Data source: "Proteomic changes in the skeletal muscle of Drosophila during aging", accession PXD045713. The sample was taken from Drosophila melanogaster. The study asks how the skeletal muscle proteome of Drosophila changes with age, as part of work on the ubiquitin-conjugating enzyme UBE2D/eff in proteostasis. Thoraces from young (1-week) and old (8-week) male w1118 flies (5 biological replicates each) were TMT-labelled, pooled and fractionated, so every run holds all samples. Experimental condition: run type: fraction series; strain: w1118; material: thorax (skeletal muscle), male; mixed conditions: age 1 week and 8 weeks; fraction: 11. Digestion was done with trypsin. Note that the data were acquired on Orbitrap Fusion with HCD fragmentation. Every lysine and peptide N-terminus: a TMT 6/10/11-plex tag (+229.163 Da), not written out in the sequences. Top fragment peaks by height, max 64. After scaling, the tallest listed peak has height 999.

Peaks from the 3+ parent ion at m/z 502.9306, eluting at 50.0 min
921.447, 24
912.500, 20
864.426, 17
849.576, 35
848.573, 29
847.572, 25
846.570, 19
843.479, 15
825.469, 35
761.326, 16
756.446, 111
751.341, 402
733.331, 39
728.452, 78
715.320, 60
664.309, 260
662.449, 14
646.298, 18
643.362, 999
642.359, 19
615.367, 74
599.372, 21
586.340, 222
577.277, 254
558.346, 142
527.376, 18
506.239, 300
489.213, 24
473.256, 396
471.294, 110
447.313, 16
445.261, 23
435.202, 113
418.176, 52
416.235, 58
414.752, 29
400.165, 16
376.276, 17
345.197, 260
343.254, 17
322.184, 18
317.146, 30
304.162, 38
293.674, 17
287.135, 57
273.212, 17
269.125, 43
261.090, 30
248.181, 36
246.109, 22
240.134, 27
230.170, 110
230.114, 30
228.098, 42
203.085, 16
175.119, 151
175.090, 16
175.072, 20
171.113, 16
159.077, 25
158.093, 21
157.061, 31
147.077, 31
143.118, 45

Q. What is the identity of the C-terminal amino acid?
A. That is arginine (R).

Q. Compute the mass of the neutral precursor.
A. The neutral mass is 1505.770 Da, from (m/z − 1.00728) × 3.

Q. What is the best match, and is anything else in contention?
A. DAGLGLSSAAMER
Reliability: high, 99%

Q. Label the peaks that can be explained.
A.
643.362  b5
751.341  y7
473.256  b3
506.239  y4
345.197  b1
664.309  y6
577.277  y5
586.340  b4
175.119  y1
558.346  a4
435.202  y3
756.446  b6
230.170  intact tag
728.452  a6
615.367  a5
416.235  b2
287.135  y2-NH3
418.176  y3-NH3
143.118  internal-GL-CO
228.098  internal-SSA-H2O
733.331  y7-H2O
304.162  y2
825.469  b7-H2O
157.061  internal-SS-H2O
147.077  internal-SS-CO
317.146  internal-SSAA
261.090  internal-ME
230.114  internal-SAA
159.077  internal-SA
489.213  y4-NH3
921.447  y9
445.261  a3
246.109  internal-SSA
158.093  y1-NH3
175.072  internal-SS
912.500  b8-H2O
646.298  y6-H2O
864.426  y8
203.085  internal-AM
171.113  internal-GL
175.090  internal-AM-CO
843.479  b7

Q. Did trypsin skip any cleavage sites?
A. Missed sites: 0.

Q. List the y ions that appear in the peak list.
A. y1, y2, y3, y4, y5, y6, y7, y8 and y9.

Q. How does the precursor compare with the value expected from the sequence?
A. The m/z should be 502.9310 in theory, so the error is -0.7 ppm.

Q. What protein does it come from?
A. LP21606p (up-RG, E6PBY8), residues 152 to 164; number of other genes with the same peptide: 1.